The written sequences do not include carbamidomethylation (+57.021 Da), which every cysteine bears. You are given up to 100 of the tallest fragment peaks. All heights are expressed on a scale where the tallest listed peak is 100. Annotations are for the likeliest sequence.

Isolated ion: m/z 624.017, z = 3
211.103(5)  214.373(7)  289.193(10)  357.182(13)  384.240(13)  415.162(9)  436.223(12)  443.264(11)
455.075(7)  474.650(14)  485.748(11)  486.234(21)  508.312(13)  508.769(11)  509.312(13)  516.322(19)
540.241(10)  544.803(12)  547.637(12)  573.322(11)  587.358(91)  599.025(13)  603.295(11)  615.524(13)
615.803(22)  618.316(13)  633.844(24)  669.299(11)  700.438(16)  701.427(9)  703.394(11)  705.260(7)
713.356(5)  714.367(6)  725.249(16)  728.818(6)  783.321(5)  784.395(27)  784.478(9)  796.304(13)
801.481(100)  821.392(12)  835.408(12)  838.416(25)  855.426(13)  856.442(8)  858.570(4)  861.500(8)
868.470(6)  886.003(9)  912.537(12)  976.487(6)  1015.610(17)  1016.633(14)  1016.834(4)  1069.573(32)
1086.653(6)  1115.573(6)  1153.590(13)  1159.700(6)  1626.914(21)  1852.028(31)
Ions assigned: [(516.322, "y4"), (587.358, "y5"), (700.438, "y6"), (801.481, "y7"), (1015.610, "y8"), (508.312, "y8²⁺"), (1086.653, "y9"), (886.003, "y16²⁺"), (486.234, "b5"), (713.356, "b7"), (784.395, "b8"), (855.426, "b9"), (1069.573, "b10"), (838.416, "b9-NH3"), (1153.590, "b11-NH3"), (633.844, "b12-NH3²⁺")]
Proposed peptides:
- VQSGNINAAK(hib)TIADIIR, probability 0.90
Modified residues: hydroxyisobutyrylation on K10
Calculated mass: 1869.0320 Da
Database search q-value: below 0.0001
Precursor neutral mass: 1869.029 Da

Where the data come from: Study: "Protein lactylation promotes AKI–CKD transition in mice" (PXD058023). Species of origin: Mus musculus. Experimental condition: material: kidney. The digest was prepared with trypsin. MS used: timsTOF Pro. Multiply charged fragments may be listed at their singly charged m/z, since the data were charge-deconvoluted.